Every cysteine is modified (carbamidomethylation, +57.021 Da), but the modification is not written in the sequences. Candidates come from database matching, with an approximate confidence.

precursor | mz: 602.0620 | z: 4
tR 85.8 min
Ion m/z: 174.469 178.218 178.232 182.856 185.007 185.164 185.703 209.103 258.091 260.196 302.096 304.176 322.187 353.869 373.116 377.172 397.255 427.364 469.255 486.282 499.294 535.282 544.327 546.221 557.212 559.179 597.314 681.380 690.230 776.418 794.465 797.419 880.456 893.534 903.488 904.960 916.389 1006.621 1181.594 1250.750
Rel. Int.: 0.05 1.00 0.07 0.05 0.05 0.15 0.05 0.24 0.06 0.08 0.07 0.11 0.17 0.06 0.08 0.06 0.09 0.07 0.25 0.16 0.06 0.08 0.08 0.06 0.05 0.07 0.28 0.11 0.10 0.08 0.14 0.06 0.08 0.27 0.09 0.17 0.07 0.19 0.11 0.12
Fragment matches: 209.103 [b2]; 258.091 [internal PC]; 260.196 [y2]; 302.096 [internal DGE]; 304.176 [b3-H2O]; 322.187 [b3]; 373.116 [internal PCD]; 397.255 [y3]; 469.255 [b4]; 544.327 [y4]; 559.179 [internal PCDGE]; 597.314 [b5]; 681.380 [y5]; 776.418 [y13^2]; 794.465 [y6]; 893.534 [y7]; 904.960 [y15^2]; 1006.621 [y8]; 1250.750 [y10]
Likeliest peptide: HALFQPCDGEMIIVLHFHLK (0.99)
PTMs: only the fixed ones
Molecular formula: C111H169N29O27S2
Explained intensity: 51%
Bonds covered: 13 of 19
Protein match: FACT complex subunit SPT16 (SUPT16H, Q9Y5B9)
Location: 706-725
Taxon: Homo sapiens

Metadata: Taxonomy: Homo sapiens. Conditions of this sample: strain: HEK293T; material: cells; genotype: mysterin RING finger and RZ finger mutant (H4014N/H4509A) overexpression; extract: K-ε-GG ubiquitin remnant peptide enrichment. Proteolytic enzyme: trypsin. Acquisition details: instrument Orbitrap Fusion Lumos, fragmentation HCD.